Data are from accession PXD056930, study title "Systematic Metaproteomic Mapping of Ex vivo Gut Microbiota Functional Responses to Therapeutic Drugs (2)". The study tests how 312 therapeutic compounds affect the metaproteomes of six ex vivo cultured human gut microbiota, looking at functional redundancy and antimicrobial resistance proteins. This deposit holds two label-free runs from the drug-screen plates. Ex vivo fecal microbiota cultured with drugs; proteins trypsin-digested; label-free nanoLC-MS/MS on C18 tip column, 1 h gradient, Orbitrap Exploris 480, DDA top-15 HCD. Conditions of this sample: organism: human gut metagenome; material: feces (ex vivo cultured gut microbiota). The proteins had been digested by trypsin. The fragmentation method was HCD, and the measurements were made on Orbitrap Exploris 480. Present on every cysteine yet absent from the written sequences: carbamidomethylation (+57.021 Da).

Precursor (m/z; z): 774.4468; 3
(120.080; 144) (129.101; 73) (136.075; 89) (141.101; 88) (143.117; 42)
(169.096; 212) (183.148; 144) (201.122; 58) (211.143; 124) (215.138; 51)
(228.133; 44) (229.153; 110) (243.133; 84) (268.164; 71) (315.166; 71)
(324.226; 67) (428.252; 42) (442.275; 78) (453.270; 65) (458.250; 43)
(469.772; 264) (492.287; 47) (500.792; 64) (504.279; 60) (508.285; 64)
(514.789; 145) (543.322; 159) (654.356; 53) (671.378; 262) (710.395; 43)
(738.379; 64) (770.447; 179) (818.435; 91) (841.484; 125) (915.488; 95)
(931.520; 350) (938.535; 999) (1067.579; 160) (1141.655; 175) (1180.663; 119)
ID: ISNLKDFLPILEPAVQTGRPL
Reliability: 99%
Modifications: none
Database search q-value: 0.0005
Cleavage: one end was not made by the enzyme
Order not shown by the fragments: I1-S2, K5-F7, V15-Q16, G18-R19, P20-L21
Labelled peaks: y9 938.535, b8 931.520, y9++ 469.772, int. PA 169.096, y7 770.447, b10 1141.655, y10 1067.579, y5 543.322, b9++ 514.789, immonium F 120.080, y8 841.484, y2-H2O 211.143, y11 1180.663, y2 229.153, b7 818.435, int. PA-CO 141.101, int. LE 243.133, y4 442.275, b3 315.166, int. PAV 268.164, int. LPI 324.226, int. PILE 453.270, int. LKDF 504.279, b2 201.122, y6-NH3 654.356, int. LE-CO 215.138, int. NL 228.133, b4 428.252